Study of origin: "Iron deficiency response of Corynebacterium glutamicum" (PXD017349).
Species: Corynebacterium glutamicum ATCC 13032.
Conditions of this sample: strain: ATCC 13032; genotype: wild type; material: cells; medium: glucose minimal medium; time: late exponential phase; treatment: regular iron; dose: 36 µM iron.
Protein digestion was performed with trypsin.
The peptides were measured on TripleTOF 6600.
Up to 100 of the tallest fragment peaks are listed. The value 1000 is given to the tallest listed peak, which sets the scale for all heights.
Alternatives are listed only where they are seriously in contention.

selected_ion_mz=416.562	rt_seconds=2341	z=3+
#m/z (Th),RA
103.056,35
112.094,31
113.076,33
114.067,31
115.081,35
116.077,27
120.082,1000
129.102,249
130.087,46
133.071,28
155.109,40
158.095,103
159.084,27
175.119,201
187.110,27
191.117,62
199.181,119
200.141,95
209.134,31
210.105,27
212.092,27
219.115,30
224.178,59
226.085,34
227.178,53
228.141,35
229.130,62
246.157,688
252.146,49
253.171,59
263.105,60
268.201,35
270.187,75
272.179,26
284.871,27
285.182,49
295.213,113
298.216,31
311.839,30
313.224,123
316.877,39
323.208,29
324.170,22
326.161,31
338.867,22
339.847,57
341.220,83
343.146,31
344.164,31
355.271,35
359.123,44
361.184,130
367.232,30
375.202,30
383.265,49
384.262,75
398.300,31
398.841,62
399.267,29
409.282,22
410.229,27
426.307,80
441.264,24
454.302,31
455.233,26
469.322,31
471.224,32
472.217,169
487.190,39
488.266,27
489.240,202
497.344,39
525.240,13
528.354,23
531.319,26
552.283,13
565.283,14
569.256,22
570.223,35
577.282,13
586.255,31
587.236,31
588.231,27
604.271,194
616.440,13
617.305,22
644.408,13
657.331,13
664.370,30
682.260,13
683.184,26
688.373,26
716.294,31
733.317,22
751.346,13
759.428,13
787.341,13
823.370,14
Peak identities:
y_1+	175.119
y_2+	246.157
y_3+	361.184
y_4+	489.240
y_5+	604.271
y_6+	751.346
b_2+	200.141
b_3+	313.224
b_4+	426.307
b_5+	497.344
b_6+	644.408
b_7+	759.428
y_1-NH3+	158.095
y_2-NH3+	229.130
y_4-H2O+	471.224
y_4-NH3+	472.217
y_5-H2O+	586.255
y_5-NH3+	587.236
y_6-H2O+	733.317
b_3-H2O+	295.213
b_4-NH3+	409.282
int AF-CO	191.117
int LI-CO	199.181
int AF	219.115
int LI	227.178
int FD	263.105
int LIA	298.216
int KLI	355.271
int DQD	359.123
immonium F	120.082
Potential peptides:
#1 AKLIAFDQDAR (high)
Mods: none | Calculated mass: 1246.6670 Da | Intensity explained: 61% | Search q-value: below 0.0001 | Source protein: Chaperonin GroEL 1 (groEL1, Q8NSS0) | Residues: 2-12 | Observed mass: 1246.664 Da | Stretches of unproven order: A1-K2